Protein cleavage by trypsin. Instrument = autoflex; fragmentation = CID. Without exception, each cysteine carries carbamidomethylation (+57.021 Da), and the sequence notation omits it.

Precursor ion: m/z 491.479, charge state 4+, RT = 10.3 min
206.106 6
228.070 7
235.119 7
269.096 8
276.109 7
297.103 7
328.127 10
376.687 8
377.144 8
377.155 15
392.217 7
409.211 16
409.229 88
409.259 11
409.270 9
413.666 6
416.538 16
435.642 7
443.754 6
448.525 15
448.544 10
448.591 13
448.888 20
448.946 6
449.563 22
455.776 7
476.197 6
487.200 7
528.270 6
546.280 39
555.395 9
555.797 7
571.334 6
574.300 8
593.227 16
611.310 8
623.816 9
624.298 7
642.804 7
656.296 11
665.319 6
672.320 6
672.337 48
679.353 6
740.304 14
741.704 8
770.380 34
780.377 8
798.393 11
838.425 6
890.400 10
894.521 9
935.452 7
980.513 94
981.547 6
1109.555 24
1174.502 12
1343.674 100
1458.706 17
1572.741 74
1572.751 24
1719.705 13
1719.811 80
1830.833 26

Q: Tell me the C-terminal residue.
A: R = arginine.

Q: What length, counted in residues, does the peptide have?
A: Residues: 17.

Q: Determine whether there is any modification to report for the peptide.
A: No, there is none to report.

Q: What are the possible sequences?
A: DQFGGDPHEPLSHHPHR - near certain, 99%

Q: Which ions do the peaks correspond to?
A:
235.119  int(PH)
376.687  y6-H2O++
377.144  int(FGGD)
409.229  y3
487.200  b5-H2O
546.280  y4
574.300  int(PHEPL)
623.816  y10++
672.337  y11++
770.380  y6
980.513  y8
1109.555  y9
1343.674  y11
1458.706  y12
1572.741  y14
1719.811  y15
1830.833  y16-NH3

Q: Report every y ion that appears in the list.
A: y3, y4, y6, y8, y9, y10, y11, y12, y14 and y15.

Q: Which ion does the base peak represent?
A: The ion y11 gives the peak at m/z 1343.674; it corresponds to the last 11 residues (PHEPLSHHPHR), charge 1+.

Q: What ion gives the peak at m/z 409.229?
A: The annotation at m/z 409.229 is y3, which stands for the last 3 residues (PHR), charge 1+.

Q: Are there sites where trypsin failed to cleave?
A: Missed cleavages: none.